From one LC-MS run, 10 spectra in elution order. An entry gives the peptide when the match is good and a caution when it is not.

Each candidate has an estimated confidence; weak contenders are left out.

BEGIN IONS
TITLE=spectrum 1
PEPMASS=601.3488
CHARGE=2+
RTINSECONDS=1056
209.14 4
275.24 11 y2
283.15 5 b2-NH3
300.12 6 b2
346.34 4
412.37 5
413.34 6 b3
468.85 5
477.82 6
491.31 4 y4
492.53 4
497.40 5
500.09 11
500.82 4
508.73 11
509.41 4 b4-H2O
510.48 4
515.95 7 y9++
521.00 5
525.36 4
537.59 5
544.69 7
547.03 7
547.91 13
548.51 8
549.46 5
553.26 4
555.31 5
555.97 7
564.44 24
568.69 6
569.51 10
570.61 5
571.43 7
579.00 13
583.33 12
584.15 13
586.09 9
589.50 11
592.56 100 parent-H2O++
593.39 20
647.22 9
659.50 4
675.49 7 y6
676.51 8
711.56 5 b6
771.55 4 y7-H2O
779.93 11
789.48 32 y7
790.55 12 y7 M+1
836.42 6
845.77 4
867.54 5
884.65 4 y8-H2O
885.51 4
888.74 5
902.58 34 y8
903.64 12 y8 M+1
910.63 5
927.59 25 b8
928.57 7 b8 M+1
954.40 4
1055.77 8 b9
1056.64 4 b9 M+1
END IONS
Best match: [Carbamidomethyl]-NKLNALTDKK
Probability: 70%
Other candidates: NK[Carbamidomethyl]LNALTDKK (confidence 5%)
Measured neutral mass: 1200.683 Da

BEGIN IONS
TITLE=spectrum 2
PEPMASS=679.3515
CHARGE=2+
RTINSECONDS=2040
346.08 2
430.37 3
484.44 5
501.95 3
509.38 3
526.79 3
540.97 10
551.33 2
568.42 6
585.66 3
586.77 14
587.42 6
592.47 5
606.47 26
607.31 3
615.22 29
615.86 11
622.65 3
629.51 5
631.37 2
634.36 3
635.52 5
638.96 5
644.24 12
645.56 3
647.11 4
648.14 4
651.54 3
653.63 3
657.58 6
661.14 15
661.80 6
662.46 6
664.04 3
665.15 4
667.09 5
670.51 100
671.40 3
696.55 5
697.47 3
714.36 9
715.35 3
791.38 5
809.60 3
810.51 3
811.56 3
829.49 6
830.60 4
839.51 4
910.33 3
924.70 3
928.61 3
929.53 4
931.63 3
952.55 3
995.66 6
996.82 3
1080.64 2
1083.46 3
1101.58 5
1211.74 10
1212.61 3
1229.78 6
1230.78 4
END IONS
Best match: not identified
Measured neutral mass: 1356.688 Da

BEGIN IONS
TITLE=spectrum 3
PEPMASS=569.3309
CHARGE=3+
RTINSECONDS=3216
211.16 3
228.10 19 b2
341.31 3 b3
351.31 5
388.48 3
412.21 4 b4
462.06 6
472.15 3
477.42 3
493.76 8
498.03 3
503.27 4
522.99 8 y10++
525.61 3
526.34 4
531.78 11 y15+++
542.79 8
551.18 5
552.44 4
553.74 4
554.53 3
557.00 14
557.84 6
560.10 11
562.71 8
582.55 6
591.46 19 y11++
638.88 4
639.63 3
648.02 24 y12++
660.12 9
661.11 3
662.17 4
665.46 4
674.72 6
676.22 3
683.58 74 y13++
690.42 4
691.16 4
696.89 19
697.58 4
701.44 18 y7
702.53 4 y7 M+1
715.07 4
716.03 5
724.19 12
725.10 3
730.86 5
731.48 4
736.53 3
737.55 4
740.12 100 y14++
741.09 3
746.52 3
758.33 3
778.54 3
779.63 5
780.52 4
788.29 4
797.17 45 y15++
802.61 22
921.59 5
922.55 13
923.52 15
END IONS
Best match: INIAIHTGK[Carbamidomethyl]PGMVIGK
Probability: 65%
Other candidates: none found
Measured neutral mass: 1704.971 Da

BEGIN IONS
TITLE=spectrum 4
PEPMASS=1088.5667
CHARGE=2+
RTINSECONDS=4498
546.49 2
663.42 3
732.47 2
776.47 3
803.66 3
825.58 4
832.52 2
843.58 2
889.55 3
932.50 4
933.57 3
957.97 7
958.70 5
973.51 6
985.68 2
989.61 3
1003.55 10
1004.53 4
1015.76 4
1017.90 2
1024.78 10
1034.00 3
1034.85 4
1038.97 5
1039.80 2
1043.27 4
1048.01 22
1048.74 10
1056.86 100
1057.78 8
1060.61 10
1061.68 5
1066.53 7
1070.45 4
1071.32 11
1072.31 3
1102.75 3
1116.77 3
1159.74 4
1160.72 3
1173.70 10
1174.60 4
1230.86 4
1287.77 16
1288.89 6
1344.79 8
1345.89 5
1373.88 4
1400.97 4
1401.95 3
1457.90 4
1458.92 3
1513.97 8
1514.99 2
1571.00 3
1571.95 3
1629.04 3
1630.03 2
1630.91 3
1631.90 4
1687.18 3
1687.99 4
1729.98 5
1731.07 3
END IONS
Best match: no confident match
Measured neutral mass: 2175.119 Da

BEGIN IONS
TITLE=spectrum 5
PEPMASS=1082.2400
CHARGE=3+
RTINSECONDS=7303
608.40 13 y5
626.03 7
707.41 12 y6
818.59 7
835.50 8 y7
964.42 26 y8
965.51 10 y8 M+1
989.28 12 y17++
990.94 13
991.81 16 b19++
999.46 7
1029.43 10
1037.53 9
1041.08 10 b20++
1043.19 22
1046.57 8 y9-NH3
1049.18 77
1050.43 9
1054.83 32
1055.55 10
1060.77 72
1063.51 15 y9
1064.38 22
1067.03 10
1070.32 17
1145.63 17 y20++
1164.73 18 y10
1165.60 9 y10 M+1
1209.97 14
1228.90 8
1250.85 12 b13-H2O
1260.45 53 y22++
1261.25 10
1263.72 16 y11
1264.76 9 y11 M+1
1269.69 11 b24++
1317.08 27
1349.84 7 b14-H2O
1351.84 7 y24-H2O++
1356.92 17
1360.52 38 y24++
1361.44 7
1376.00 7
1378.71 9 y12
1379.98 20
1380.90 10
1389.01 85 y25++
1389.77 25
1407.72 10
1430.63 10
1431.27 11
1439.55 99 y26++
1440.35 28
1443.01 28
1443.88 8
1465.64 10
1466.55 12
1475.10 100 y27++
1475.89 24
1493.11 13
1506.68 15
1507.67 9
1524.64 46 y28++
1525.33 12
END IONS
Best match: VPVATGSLTELTVVLEKQ[Deamidated]DVTVEQVNEAM[Oxidation]K
Probability: 80%
Other candidates: VPVATGSLTELTVVLEKQDVTVEQVNEAM[Oxidation]K picked at isotope +1 (confidence 10%)
Measured neutral mass: 3243.698 Da

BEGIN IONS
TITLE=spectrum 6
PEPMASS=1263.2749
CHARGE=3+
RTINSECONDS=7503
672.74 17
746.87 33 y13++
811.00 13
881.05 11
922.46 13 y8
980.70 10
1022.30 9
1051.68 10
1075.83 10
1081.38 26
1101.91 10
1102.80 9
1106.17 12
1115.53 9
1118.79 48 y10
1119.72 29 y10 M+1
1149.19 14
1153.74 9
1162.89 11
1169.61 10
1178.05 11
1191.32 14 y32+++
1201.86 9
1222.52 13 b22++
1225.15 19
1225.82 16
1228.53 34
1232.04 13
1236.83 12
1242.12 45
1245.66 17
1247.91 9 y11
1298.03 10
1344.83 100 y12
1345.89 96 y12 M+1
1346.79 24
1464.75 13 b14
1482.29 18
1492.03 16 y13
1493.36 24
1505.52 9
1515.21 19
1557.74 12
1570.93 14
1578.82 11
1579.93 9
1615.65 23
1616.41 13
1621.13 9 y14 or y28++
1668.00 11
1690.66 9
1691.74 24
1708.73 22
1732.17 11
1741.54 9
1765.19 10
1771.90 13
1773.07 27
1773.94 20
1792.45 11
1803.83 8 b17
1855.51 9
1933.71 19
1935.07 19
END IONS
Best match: DTGTGDTLC[Carbamidomethyl]GEKNDIILESM[Oxidation]EFPEPVIHLSVEPK picked at isotope +1
Probability: 25%
Other candidates: DTGTGDTLC[Carbamidomethyl]GEKN[Deamidated]DIILESM[Oxidation]EFPEPVIHLSVEPK (confidence 15%)
Measured neutral mass: 3786.803 Da (M+1 peak)

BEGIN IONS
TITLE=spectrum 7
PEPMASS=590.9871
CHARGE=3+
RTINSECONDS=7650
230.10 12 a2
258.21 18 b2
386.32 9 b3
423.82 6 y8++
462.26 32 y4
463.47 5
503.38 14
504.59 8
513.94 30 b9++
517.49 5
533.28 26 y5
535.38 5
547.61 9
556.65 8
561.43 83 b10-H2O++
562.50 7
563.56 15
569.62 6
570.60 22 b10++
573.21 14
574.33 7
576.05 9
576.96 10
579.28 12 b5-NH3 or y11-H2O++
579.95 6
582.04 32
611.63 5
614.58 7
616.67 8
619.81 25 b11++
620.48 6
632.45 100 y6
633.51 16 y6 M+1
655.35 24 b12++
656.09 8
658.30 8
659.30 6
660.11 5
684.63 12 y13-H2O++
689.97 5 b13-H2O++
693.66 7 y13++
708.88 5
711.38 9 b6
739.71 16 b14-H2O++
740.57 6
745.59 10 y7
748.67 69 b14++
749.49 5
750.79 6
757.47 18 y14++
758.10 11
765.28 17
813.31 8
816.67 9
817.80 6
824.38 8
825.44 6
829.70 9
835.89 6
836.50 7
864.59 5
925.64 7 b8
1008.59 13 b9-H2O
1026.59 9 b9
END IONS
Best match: [Carbamidomethyl]-TVQPIDVDTIVASVEK
Probability: 60%
Other candidates: none found
Measured neutral mass: 1769.939 Da

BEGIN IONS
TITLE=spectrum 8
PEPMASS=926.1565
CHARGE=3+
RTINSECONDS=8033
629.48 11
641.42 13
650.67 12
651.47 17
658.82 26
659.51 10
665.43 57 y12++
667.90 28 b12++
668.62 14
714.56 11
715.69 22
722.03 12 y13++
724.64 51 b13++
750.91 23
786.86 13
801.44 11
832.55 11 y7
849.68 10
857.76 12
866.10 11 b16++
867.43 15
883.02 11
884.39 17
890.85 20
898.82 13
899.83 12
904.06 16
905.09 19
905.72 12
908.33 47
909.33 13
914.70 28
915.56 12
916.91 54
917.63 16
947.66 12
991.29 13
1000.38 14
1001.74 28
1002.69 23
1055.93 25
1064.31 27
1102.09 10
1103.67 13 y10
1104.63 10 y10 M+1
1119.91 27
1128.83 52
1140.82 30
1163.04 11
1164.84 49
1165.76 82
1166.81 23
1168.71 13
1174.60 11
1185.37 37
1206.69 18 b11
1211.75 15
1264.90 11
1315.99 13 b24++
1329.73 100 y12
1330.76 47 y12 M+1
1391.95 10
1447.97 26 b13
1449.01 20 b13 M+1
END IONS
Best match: [Carbamidomethyl]-TNVIHSGLTLLQIPEGVDWDGEVVK
Probability: 15%
Other candidates: TNVIH[Carbamidomethyl]SGLTLLQIPEGVDWDGEVVK (confidence 10%)
Measured neutral mass: 2775.448 Da

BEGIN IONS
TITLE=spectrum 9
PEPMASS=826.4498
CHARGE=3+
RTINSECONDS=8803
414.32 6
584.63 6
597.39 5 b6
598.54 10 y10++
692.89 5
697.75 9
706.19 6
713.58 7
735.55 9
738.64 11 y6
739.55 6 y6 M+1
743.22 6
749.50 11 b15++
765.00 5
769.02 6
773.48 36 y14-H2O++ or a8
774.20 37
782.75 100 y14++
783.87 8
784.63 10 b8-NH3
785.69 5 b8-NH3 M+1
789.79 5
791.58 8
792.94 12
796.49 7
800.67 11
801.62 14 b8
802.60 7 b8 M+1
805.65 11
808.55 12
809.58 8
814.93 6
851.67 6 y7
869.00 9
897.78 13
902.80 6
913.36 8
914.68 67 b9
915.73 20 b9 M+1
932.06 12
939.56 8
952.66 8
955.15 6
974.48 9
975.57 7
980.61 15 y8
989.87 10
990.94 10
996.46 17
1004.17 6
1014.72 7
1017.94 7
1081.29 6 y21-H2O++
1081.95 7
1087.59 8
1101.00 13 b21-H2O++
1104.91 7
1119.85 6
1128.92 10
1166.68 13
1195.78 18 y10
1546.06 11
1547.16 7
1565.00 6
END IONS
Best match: [Carbamidomethyl]-LQGLGAGFIPGTLNTEIYDSIIK
Probability: 35%
Other candidates: none found
Measured neutral mass: 2476.328 Da

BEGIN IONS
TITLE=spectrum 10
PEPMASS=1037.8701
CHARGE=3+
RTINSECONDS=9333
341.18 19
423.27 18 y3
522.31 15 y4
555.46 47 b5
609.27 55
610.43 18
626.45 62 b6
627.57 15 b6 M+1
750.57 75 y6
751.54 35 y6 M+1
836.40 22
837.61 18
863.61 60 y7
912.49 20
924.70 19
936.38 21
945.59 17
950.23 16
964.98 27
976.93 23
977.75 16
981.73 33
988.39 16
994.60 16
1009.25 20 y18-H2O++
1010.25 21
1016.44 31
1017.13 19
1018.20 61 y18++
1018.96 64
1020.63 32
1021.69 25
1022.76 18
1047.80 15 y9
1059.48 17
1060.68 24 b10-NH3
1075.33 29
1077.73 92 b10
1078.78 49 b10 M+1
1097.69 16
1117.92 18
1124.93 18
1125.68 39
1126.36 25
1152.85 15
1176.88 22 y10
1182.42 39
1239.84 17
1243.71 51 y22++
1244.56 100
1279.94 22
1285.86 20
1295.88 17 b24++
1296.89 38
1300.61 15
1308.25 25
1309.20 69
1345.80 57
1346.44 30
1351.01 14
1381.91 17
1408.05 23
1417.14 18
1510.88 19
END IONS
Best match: [Carbamidomethyl]-LQANAAPIQLPIGAEDEFEAIIDLVEM[Oxidation]K
Probability: 40%
Other candidates: none found
Measured neutral mass: 3110.588 Da

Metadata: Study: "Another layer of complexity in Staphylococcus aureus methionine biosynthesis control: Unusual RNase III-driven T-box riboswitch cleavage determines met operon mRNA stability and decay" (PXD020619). Species: Staphylococcus aureus subsp. aureus str. Newman. The sample: strain: Newman; material: cells; medium: chemically defined medium without methionine; treatment: methionine addition after methionine deprivation; dose: 10 mM methionine; time: 60 min after methionine addition; method: Orbitrap Elite, label-free. Proteins were digested with trypsin. Peptide fragmentation: CID. MS2 resolution: low (0.5 m/z tolerance).